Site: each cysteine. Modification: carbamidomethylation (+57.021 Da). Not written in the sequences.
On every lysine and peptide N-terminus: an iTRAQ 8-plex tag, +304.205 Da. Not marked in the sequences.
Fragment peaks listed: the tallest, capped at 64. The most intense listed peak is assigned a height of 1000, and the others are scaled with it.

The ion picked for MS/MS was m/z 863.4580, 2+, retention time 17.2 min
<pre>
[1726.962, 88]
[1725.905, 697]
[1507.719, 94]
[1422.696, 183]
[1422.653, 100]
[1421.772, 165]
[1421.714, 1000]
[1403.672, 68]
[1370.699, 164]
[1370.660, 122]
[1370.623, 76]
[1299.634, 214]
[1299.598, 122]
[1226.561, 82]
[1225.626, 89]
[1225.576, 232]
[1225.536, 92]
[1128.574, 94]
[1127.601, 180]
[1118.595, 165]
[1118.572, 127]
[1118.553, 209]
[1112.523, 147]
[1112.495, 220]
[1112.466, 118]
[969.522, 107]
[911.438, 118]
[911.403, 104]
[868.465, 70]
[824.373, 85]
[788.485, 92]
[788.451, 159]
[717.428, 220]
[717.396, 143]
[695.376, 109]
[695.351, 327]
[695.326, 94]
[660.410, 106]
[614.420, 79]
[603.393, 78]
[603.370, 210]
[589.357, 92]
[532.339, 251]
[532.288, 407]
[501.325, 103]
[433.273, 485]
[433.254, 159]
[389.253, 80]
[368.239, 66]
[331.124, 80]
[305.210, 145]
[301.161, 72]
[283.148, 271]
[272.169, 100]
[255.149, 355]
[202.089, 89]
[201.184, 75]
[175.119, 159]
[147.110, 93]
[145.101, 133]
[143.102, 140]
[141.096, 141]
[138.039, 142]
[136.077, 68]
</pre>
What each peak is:
y1 +R 175.119
y2 +P 272.169
y4 +PY 532.288
y5 +Y 695.351
y7 +SE 911.438
y10 +GGS 1112.495
y11 +L 1225.576
b2 +PV 501.325
b3 +L 614.420
y2-NH3 255.149
prec 1725.905
immonium Y 136.077
Assignment: PVLGGSSEYPYPR [secure]
Modified residues: only the fixed ones; Monoisotopic mass: 1724.9040 Da; Matched intensity: 27%; Backbone bonds with an ion: 7 of 12; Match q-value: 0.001; From protein: Lipoxygenase (Ahy_A09g045487, A0A445BMH5); Residues: 234-246; Measured neutral mass: 1724.901 Da

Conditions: The sample was prepared from Arachis hypogaea. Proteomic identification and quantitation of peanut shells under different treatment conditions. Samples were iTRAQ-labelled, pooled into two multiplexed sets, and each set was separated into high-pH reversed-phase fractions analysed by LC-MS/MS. The protease used was trypsin. Mass spectrometer used: TripleTOF 5600.